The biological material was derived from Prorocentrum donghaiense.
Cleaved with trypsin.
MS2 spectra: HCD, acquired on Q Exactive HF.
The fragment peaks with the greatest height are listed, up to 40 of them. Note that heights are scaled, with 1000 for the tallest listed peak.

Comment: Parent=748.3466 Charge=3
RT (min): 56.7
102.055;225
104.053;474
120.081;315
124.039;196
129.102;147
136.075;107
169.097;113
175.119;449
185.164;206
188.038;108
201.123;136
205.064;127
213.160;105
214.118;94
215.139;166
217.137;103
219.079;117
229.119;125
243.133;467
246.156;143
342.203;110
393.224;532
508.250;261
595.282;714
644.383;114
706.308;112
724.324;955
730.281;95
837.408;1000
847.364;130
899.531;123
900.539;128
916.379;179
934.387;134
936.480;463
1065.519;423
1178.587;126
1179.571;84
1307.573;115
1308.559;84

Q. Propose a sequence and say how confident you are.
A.
  GM(ox)GGESGGVIGM(ox)LEVIESDFAR [secure, 99%]

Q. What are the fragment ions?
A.
mz,ion
175.119,y1
246.156,y2
393.224,y3
508.250,y4
595.282,y5
724.324,y6
837.408,y7
936.480,y8
1065.519,y9
205.064,b2
706.308,y6-H2O
730.281,b9-H2O
185.164,int. VI-CO
201.123,int. EV-CO
213.160,int. VI
214.118,int. GGV
215.139,int. LE-CO
229.119,int. EV
243.133,int. LE
342.203,int. LEV
102.055,imm. E
104.053,imm. M
120.081,imm. F